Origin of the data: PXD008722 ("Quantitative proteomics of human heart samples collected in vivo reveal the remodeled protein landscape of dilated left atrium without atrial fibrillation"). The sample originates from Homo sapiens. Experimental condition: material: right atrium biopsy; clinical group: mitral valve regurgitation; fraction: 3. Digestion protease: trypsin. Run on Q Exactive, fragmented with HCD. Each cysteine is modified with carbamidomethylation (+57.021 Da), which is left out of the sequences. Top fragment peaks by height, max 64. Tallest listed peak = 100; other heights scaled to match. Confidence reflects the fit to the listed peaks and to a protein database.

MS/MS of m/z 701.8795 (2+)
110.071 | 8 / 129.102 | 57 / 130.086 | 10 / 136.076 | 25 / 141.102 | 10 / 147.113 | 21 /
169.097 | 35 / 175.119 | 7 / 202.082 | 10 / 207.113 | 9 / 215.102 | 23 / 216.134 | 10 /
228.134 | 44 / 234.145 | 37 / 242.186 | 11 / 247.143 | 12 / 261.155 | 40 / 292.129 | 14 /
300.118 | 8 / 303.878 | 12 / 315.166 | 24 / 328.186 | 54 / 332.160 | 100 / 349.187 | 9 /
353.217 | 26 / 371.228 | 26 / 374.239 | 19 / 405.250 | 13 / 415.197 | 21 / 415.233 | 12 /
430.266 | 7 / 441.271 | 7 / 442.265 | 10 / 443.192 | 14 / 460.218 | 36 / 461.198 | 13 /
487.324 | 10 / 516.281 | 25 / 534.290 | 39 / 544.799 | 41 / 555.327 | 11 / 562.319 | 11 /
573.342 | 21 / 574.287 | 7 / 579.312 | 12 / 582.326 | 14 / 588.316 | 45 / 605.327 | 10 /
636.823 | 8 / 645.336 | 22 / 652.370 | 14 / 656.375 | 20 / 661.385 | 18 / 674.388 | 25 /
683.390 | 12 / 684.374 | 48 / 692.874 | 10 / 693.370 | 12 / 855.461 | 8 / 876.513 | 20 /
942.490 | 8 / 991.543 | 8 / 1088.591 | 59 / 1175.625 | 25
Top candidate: INSPN[Deamidated]SKVNTLSK (confident, 99%)
Mods: deamidation on N5 | Formula: C59H103N17O22 | Precursor error: -1.4 ppm | Bonds covered: 9 of 12 | Source protein: Trifunctional enzyme subunit alpha, mitochondrial (HADHA, P40939) | Location: 54-66 | Species: Homo sapiens | Residues the ladder does not order: S6-K7, N9-L11
Annotation: 147.113 = y1; 234.145 = y2; 562.319 = y5; 661.385 = y6; 876.513 = y8; 991.543 = y9; 1088.591 = y10; 544.799 = y10^2; 1175.625 = y11; 588.316 = y11^2; 645.336 = y12^2; 228.134 = b2; 315.166 = b3; 129.102 = y1-18; 130.086 = y1-17; 216.134 = y2-18; 430.266 = y4-18; 579.312 = y11-18^2; 636.823 = y12-17^2; 692.874 = precursor-18^2; 693.370 = precursor-17^2; 300.118 = internal SPN[Deamidated]